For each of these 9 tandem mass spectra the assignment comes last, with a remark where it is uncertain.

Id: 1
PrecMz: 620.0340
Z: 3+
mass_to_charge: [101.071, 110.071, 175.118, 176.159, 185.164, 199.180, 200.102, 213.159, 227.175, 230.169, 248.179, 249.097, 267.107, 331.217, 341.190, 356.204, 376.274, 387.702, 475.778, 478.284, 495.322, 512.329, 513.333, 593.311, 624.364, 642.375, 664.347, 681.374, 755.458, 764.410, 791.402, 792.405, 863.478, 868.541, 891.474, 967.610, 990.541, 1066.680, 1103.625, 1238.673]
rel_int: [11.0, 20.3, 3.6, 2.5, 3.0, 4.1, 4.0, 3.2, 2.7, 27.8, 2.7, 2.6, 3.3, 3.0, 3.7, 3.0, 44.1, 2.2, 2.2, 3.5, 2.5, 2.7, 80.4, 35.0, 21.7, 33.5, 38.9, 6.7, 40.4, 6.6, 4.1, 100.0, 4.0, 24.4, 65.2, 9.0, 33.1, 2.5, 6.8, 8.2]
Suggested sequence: [TMT6plex]-TFDAQVVILEHK[TMT6plex] (almost certain)
Share of listed intensity explained: 94%
Bond coverage: 11 of 11
Order taken from the database: none
Fragment matches: 101.071 -> immonium Q | 110.071 -> immonium H | 185.164 -> int VI-CO | 199.180 -> int IL-CO | 200.102 -> int AQ | 213.159 -> int VI | 227.175 -> int IL | 230.169 -> whole tag | 249.097 -> int EH-H2O | 267.107 -> int EH | 331.217 -> b1 | 376.274 -> y1 | 478.284 -> b2 | 495.322 -> y2-H2O | 513.333 -> y2 | 593.311 -> b3 | 624.364 -> y3-H2O | 642.375 -> y3 | 664.347 -> b4 | 755.458 -> y4 | 764.410 -> a5 | 792.405 -> b5 | 863.478 -> a6 | 868.541 -> y5 | 891.474 -> b6 | 967.610 -> y6 | 990.541 -> b7 | 1066.680 -> y7 | 1103.625 -> b8

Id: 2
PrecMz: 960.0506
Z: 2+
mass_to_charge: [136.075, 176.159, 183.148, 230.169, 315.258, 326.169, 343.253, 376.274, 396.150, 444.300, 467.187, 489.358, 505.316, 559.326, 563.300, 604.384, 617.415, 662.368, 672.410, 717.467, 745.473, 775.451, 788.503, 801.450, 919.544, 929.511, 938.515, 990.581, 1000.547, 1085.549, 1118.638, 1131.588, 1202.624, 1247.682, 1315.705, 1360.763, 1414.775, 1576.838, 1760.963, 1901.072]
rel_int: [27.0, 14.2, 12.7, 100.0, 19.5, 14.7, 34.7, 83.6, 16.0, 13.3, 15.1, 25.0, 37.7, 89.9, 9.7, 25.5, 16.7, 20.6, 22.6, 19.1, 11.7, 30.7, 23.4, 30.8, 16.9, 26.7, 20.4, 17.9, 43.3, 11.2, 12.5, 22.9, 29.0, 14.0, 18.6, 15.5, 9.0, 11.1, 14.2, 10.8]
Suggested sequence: [TMT6plex]-LTDIEQAMALVEK[TMT6plex] (about even); or [TMT6plex]-ITDIEQAMALVEK[TMT6plex] (about even)
Mass alone cannot separate the I and L versions.
Fragment matches, assuming the first: 230.169 -> whole tag | 315.258 -> a1 | 343.253 -> b1 | 376.274 -> y1 | 444.300 -> b2 | 505.316 -> y2 | 559.326 -> b3 | 604.384 -> y3 | 672.410 -> b4 | 717.467 -> y4 | 788.503 -> y5 | 801.450 -> b5 | 919.544 -> y6 | 929.511 -> b6 | 990.581 -> y7 | 1000.547 -> b7 | 1118.638 -> y8 | 1131.588 -> b8 | 1202.624 -> b9 | 1247.682 -> y9 | 1315.705 -> b10 | 1360.763 -> y10 | 1414.775 -> b11 | 1576.838 -> y12

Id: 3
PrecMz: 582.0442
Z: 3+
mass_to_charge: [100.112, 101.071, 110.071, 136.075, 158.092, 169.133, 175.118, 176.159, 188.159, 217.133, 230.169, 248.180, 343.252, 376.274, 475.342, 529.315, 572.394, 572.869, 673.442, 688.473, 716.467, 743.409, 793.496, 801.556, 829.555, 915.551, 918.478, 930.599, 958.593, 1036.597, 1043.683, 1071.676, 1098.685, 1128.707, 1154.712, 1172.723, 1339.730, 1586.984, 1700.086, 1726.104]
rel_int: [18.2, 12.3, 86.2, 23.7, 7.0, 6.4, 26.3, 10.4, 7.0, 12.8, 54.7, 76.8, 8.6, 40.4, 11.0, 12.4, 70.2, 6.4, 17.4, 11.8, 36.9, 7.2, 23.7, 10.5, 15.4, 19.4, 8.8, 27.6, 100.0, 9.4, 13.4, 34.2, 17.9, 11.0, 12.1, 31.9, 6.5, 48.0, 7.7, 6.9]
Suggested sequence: [TMT6plex]-K[TMT6plex]EIEITPVK[TMT6plex] (almost certain)
Share of listed intensity explained: 50%
Bond coverage: 7 of 8
Order taken from the database: K1-E2
Fragment matches: 230.169 -> whole tag | 376.274 -> y1 | 475.342 -> y2 | 572.394 -> y3 | 673.442 -> y4 | 688.473 -> a2 | 716.467 -> b2 | 801.556 -> a3 | 829.555 -> b3 | 930.599 -> a4 | 958.593 -> b4 | 1043.683 -> a5 | 1071.676 -> b5 | 1154.712 -> b6-H2O | 1172.723 -> b6

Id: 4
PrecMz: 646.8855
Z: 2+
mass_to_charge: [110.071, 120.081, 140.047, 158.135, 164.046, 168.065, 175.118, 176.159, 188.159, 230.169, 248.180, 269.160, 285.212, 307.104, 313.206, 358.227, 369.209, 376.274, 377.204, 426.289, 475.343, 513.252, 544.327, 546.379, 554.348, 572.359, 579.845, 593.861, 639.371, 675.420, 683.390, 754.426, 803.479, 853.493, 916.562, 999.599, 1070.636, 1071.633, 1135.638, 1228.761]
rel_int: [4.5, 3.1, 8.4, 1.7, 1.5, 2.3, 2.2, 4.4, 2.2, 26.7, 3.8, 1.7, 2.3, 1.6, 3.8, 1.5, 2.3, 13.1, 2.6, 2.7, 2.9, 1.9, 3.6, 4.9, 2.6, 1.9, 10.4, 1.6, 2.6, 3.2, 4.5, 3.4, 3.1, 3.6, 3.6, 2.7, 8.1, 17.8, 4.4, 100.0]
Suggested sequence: [TMT6plex]-M[Oxidation]LQEAVK[TMT6plex] (highly likely)
Share of listed intensity explained: 28%
Bond coverage: 6 of 6
Order taken from the database: none
Fragment matches: 230.169 -> whole tag | 376.274 -> y1 | 377.204 -> b1 | 426.289 -> b2-CH4SO | 475.343 -> y2 | 546.379 -> y3 | 554.348 -> b3-CH4SO | 675.420 -> y4 | 683.390 -> b4-CH4SO | 754.426 -> b5-CH4SO | 803.479 -> y5 | 853.493 -> b6-CH4SO | 916.562 -> y6

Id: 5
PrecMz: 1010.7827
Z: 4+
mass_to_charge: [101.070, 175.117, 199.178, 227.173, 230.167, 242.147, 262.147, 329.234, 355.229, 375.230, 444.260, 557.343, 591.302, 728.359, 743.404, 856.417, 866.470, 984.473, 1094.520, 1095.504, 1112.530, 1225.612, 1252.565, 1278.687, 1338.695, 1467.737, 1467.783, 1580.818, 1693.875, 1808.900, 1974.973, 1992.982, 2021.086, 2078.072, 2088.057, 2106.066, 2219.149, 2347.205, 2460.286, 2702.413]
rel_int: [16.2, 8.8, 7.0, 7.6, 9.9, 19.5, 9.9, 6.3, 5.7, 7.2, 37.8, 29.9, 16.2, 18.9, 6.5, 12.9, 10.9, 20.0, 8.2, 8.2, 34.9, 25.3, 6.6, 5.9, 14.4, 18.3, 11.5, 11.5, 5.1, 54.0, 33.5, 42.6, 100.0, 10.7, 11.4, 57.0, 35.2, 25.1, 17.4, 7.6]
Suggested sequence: [TMT6plex]-VDIPPDSTSAVRPEDPSILQLIELIQQQHSEISR (almost certain)
Share of listed intensity explained: 85%
Bond coverage: 23 of 33
Order taken from the database: P4-D6, S7-R12, P13-E14, P16-S17, S30-E31
Fragment matches: 101.070 -> immonium Q | 175.117 -> y1 | 199.178 -> int IL-CO | 227.173 -> int IL | 230.167 -> whole tag | 242.147 -> int LQ | 262.147 -> y2 | 329.234 -> b1 | 355.229 -> int ILQ | 375.230 -> y3 | 444.260 -> b2 | 557.343 -> b3 | 591.302 -> y5 | 728.359 -> y6 | 856.417 -> y7 | 866.470 -> b6 | 984.473 -> y8 | 1094.520 -> y9-H2O | 1095.504 -> y9-NH3 | 1112.530 -> y9 | 1225.612 -> y10 | 1338.695 -> y11 | 1467.737 -> y12 | 1467.783 -> b12 | 1580.818 -> y13 | 1693.875 -> b14 | 1808.900 -> b15 | 1974.973 -> b17-H2O | 1992.982 -> b17 | 2078.072 -> a18 | 2088.057 -> b18-H2O | 2106.066 -> b18 | 2219.149 -> b19 | 2347.205 -> b20 | 2460.286 -> b21 | 2702.413 -> b23

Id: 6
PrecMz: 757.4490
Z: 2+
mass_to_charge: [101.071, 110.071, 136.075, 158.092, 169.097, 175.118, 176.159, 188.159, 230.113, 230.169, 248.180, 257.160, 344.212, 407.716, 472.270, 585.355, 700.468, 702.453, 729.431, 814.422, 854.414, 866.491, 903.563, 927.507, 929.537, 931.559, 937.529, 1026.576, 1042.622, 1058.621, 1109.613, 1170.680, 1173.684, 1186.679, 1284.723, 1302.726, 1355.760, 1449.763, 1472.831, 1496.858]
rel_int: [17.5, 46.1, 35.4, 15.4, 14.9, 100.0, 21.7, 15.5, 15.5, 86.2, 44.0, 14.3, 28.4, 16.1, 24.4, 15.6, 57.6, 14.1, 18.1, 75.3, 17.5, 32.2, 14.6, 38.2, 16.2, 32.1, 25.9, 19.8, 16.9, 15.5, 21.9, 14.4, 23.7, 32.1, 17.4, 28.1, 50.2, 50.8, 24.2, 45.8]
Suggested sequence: [TMT6plex]-NQLNDLVTLVR (almost certain)
Share of listed intensity explained: 46%
Bond coverage: 7 of 10
Order taken from the database: N4-D5, T8-V10
Fragment matches: 101.071 -> immonium Q | 158.092 -> y1-NH3 | 175.118 -> y1 | 230.169 -> whole tag | 257.160 -> y2-NH3 | 344.212 -> b1 | 472.270 -> b2 | 585.355 -> b3 | 700.468 -> y6 | 814.422 -> b5 | 927.507 -> b6 | 929.537 -> y8 | 1026.576 -> b7 | 1042.622 -> y9 | 1109.613 -> b8-H2O | 1170.680 -> y10

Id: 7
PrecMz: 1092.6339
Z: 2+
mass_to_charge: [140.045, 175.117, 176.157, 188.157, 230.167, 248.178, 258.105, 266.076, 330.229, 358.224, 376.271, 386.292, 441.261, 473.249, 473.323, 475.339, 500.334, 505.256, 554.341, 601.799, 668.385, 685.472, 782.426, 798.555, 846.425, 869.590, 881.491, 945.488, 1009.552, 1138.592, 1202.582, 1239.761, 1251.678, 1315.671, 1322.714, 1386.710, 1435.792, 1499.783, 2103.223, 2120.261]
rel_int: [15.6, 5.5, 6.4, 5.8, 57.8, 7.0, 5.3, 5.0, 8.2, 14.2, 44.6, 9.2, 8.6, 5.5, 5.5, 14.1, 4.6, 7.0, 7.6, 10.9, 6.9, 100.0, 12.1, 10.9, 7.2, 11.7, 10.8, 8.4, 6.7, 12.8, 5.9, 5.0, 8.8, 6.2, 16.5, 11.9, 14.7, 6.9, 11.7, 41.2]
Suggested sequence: [TMT6plex]-QM[Oxidation]INNVQEIAIPLVK[TMT6plex] (almost certain)
Share of listed intensity explained: 76%
Bond coverage: 10 of 14
Order taken from the database: I3-N5, Q7-E8, P12-L13
Fragment matches: 230.167 -> whole tag | 258.105 -> int QE | 330.229 -> a1 | 358.224 -> b1 | 376.271 -> y1 | 441.261 -> b2-CH4SO | 475.339 -> y2 | 505.256 -> b2 | 554.341 -> b3-CH4SO | 668.385 -> b4-CH4SO | 685.472 -> y4 | 782.426 -> b5-CH4SO | 798.555 -> y5 | 846.425 -> b5 | 869.590 -> y6 | 881.491 -> b6-CH4SO | 945.488 -> b6 | 1009.552 -> b7-CH4SO | 1138.592 -> b8-CH4SO | 1202.582 -> b8 | 1239.761 -> y9 | 1251.678 -> b9-CH4SO | 1315.671 -> b9 | 1322.714 -> b10-CH4SO | 1386.710 -> b10 | 1435.792 -> b11-CH4SO | 1499.783 -> b11

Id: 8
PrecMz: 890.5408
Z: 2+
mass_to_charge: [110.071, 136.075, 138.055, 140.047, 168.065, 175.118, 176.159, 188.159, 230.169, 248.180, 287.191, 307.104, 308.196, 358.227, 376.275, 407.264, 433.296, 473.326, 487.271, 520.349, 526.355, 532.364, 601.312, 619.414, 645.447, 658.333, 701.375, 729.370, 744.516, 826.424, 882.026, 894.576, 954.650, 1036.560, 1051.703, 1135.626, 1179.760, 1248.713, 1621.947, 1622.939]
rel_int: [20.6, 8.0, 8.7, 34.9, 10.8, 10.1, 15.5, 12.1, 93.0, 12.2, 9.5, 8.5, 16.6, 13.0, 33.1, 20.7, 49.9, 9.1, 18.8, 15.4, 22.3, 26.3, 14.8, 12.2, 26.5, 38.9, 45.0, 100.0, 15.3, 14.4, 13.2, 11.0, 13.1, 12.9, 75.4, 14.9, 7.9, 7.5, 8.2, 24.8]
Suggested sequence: [TMT6plex]-GAENGAPPIVLVGK[TMT6plex] (almost certain)
Share of listed intensity explained: 79%
Bond coverage: 12 of 13
Order taken from the database: P8-I9
Fragment matches: 230.169 -> whole tag | 287.191 -> b1 | 308.196 -> int PPI | 358.227 -> b2 | 376.275 -> y1 | 407.264 -> int PPIV | 433.296 -> y2 | 487.271 -> b3 | 520.349 -> int PPIVL | 526.355 -> y8²⁺ | 532.364 -> y3 | 601.312 -> b4 | 619.414 -> int PPIVLV | 645.447 -> y4 | 658.333 -> b5 | 701.375 -> a6 | 729.370 -> b6 | 744.516 -> y5 | 826.424 -> b7 | 882.026 -> precursor-NH3²⁺ | 954.650 -> y7 | 1036.560 -> b9 | 1051.703 -> y8 | 1135.626 -> b10 | 1179.760 -> y10 | 1248.713 -> b11

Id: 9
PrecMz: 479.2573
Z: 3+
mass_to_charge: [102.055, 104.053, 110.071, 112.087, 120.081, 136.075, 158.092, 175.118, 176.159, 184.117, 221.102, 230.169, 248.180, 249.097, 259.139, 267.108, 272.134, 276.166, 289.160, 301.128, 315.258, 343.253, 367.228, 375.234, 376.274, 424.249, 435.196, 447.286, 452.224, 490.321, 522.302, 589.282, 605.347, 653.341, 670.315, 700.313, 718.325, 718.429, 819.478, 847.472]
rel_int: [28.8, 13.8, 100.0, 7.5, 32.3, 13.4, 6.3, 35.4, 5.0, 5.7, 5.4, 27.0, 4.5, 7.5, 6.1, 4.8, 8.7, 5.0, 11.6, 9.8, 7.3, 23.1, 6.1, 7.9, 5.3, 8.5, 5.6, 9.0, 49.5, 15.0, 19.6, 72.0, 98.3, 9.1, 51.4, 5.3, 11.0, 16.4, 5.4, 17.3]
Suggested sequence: [TMT6plex]-LFDLEHYNR (almost certain)
Share of listed intensity explained: 79%
Bond coverage: 8 of 8
Order taken from the database: none
Fragment matches: 102.055 -> immonium E | 110.071 -> immonium H | 112.087 -> immonium R-NH3 | 120.081 -> immonium F | 136.075 -> immonium Y | 158.092 -> y1-NH3 | 175.118 -> y1 | 230.169 -> whole tag | 249.097 -> int EH-H2O | 267.108 -> int EH | 272.134 -> y2-NH3 | 289.160 -> y2 | 301.128 -> int HY | 315.258 -> a1 | 343.253 -> b1 | 435.196 -> y3-NH3 | 452.224 -> y3 | 490.321 -> b2 | 589.282 -> y4 | 605.347 -> b3 | 700.313 -> y5-H2O | 718.325 -> y5 | 718.429 -> b4 | 819.478 -> a5 | 847.472 -> b5

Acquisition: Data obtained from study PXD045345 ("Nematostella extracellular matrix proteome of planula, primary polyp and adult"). Taxon: Nematostella vectensis. The study defines the extracellular matrix proteome (matrisome) of the sea anemone Nematostella vectensis and how it changes across life stages. Decellularized mesoglea from planula larvae (3 dpf), primary polyps (10 dpf) and adults was analysed in biological triplicates by TMT9plex quantitative proteomics with high pH fractionation. Proteolysis was carried out with trypsin. Spectra were acquired on Q Exactive.